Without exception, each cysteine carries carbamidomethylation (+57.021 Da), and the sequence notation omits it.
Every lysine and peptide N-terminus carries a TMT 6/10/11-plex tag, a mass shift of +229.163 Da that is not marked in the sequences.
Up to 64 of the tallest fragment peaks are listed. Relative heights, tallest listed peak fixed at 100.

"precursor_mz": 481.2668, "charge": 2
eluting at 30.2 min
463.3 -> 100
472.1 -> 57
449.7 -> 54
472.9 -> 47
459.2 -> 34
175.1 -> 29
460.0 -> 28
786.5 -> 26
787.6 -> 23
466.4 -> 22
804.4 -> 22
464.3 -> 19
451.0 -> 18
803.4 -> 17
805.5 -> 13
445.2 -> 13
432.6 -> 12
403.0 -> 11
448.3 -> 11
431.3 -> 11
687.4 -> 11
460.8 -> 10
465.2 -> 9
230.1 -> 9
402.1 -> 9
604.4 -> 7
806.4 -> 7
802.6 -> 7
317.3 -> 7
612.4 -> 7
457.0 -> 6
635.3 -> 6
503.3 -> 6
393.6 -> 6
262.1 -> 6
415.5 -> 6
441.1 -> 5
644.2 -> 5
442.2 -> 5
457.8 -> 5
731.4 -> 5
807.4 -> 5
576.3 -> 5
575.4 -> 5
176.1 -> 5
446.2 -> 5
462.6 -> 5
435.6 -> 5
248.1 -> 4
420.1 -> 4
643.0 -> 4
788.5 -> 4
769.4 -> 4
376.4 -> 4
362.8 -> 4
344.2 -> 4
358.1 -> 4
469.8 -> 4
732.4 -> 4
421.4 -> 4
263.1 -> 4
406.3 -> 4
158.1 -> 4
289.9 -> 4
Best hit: QTPSGSR
Estimated confidence: confident
Molecular formula: C36[13C]4H69N12[15N]O14 | Mass error: -0.1 ppm | Matched intensity: 21% | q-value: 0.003 | Neutral mass: 960.519 Da | Residues the ladder does not order: S4-G5
Fragment matches:
175.1: y1 +R
262.1: y2 +S
406.3: y4 +SG
503.3: y5 +P
604.4: y6 +T
358.1: b1 +Q
459.2: b2 +T
158.1: y1-NH3
441.1: b2-H2O
769.4: b6-H2O
431.3: a2
472.1: p-H2O^2+

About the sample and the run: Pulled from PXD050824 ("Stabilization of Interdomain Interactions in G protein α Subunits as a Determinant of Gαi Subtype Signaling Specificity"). Sample: Homo sapiens. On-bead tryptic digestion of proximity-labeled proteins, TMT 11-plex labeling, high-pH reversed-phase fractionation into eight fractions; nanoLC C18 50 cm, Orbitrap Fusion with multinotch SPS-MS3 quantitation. The protein sample was treated with trypsin for digestion. For these measurements the instrument was Orbitrap Fusion and fragmentation was done by CID. The fragment scans are low resolution (about ±0.5 m/z).